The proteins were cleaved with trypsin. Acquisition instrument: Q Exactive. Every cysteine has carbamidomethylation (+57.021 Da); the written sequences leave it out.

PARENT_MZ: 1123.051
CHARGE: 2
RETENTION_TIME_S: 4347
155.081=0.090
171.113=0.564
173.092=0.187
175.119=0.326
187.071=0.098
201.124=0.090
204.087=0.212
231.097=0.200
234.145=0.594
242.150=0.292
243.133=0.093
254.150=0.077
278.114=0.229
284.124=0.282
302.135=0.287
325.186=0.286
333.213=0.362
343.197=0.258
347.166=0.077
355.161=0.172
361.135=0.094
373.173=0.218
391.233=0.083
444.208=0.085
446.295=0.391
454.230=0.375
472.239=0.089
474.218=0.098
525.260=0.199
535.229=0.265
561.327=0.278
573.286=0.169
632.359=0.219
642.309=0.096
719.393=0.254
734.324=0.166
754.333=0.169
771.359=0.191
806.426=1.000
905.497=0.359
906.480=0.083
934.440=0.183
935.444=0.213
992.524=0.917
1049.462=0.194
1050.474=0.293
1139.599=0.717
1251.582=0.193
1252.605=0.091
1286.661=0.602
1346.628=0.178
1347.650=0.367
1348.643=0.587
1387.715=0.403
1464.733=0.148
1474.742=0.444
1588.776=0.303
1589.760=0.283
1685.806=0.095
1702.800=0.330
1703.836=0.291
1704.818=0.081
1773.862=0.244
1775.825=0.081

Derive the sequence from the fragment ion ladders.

Charge 2+ and m/z 1123.051 put the neutral mass of the precursor at 2244.087 Da.

y ladder, starting at 19.018 for water plus a proton, read from the C-terminus:
y2 234.145: +215.127 = perhaps K + S (order unknown)
y3 333.213: +99.068 = V
y4 446.295: +113.082 = L/I
y5 561.327: +115.032 = D
y6 632.359: +71.032 = A
y7 719.393: +87.034 = S
y8 806.426: +87.033 = S
y9 905.497: +99.071 = V
y10 992.524: +87.027 = S
y11 1139.599: +147.075 = F
y12 1286.661: +147.062 = F
y13 1387.715: +101.054 = T
y14 1474.742: +87.027 = S
y15 1588.776: +114.034 = N
y16 1702.800: +114.024 = N
MH+ minus the last y ion: 542.29 = a gap (residues unknown)

Starting from a proton (1.007), the b series reads from the N-terminus:
b2 171.113: +170.106 = perhaps A + V, or G + L/I (order unknown)
b3 242.150: +71.037 = A
b4 343.197: +101.047 = T
b5 472.239: +129.042 = E
b? 771.359: +299.120 = a gap (residues unknown)

The complement of y 1702.800 lies 71.06 from b 472.239: A

That gives {170.106}ATEANNSTFFSVSSADLV{215.127}; these steps do not settle the rest. Any L could be I.

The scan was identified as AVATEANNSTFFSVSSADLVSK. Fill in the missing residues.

170.106: AV, 170.106 by calculation
215.127: SK, 215.127 by calculation
Total: 2244.091 Da calculated, 2244.087 Da from the precursor.

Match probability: 0.99
Annotation: 806.426 -> y8 | 992.524 -> y10 | 1139.599 -> y11 | 1286.661 -> y12 | 234.145 -> y2 | 171.113 -> b2 | 1474.742 -> y14 | 1387.715 -> y13 | 446.295 -> y4 | 454.230 -> b5-H2O | 333.213 -> y3 | 905.497 -> y9 | 1702.800 -> y16 | 1588.776 -> y15 | 242.150 -> b3 | 302.135 -> internal ATE | 325.186 -> b4-H2O | 284.124 -> internal ATE-H2O | 561.327 -> y5 | 343.197 -> b4 | 719.393 -> y7 | 1773.862 -> y17 | 632.359 -> y6 | 373.173 -> internal ATEA | 231.097 -> internal TE | 525.260 -> b6-H2O | 771.359 -> b8 | 173.092 -> internal AT | 754.333 -> b8-NH3 | 187.071 -> internal AD | 1685.806 -> y16-NH3 | 361.135 -> internal SSAD | 155.081 -> internal AT-H2O | 472.239 -> b5